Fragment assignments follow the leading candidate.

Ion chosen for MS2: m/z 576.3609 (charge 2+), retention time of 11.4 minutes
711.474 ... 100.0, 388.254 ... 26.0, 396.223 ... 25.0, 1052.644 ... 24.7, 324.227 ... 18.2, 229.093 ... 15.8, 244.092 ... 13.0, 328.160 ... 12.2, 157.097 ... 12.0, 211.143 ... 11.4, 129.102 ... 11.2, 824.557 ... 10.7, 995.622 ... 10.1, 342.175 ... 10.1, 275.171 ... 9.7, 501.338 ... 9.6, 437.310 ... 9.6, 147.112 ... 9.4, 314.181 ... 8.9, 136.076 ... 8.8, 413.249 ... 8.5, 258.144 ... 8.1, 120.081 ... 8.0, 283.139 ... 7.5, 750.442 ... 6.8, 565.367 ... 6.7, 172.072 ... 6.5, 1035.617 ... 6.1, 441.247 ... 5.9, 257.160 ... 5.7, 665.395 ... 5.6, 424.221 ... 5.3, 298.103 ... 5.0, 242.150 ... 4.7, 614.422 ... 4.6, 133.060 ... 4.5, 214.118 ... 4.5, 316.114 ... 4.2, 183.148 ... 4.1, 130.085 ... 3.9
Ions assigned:
ion	m/z
y1 +K	147.11
y2 +Q	275.17
y3 +L	388.25
y4 +I	501.34
y5 +L	614.42
y6 +P	711.47
y7 +L	824.56
y9 +GN	995.62
y10 +G	1052.64
b2 +VG	157.10
b3 +G	214.12
b4 +N	328.16
b5 +L	441.25
y1-NH3	130.09
y2-H2O	257.16
y2-NH3	258.14
y10-NH3	1035.62
b5-NH3	424.22
a2	129.10
a5	413.25
int. GN	172.07
int. LP-CO	183.15
int. LP	211.14
int. GGN	229.09
int. LQ	242.15
int. LPL	324.23
int. GGNL	342.18
int. LPLI	437.31
int. PLILQ	565.37
Peptide: VGGNLPLILQK, firm
Intensity explained: 79%
Bonds covered: 10 of 10

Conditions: Sample conditions: material: cells. The enzyme used for digestion was trypsin. The instrument was Orbitrap Fusion Lumos.